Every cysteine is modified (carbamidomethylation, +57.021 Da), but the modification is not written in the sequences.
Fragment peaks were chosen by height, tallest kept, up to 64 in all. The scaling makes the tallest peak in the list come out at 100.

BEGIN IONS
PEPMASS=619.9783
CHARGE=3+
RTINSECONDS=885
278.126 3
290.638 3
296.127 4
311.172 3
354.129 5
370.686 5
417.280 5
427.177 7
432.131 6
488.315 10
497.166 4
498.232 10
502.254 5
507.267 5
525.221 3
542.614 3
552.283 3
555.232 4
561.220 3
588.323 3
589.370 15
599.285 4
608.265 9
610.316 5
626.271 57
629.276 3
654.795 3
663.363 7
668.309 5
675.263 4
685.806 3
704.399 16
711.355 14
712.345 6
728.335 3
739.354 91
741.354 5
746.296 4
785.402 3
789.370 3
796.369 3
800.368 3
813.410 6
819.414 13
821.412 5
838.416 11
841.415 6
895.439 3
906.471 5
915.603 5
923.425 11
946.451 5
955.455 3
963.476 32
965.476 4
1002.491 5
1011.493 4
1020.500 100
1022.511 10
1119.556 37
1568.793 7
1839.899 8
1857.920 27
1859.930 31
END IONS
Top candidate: TMGHAGAIVGGSDDTAAAKK
How sure: 0.99
Modifications: none; Chemical formula: C76H128N24O28S; Calculated mass: 1856.9051 Da; Matched intensity: 66%; Organism: Flavobacterium johnsoniae; Precursor neutral mass: 1856.913 Da; Residues whose order the peaks leave open: T1-M2, A5-G6, G11-S12, A17-K20
Peak annotations: y4 (417.280), y5 +A (488.315), y6 +T (589.370), y7 +D (704.399), y8 +D (819.414), y10 +GS (963.476), y11 +G (1020.500), y12 +V (1119.556), y17 (1568.793), y18^2 +G (813.410), y18^3 (542.614), b4 (427.177), b6 +AG (555.232), b6^2 (278.126), b7 +A (626.271), b8 +I (739.354), b9 +V (838.416), b10 +G (895.439), b15^2 (685.806), y10-17 (946.451), y11-18 (1002.491), b7-18 (608.265), a8 (711.355)

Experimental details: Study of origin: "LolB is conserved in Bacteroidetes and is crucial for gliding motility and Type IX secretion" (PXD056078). The sample analysed here came from Flavobacterium johnsoniae. Proteins were cut into peptides with trypsin. Data were collected on timsTOF Pro.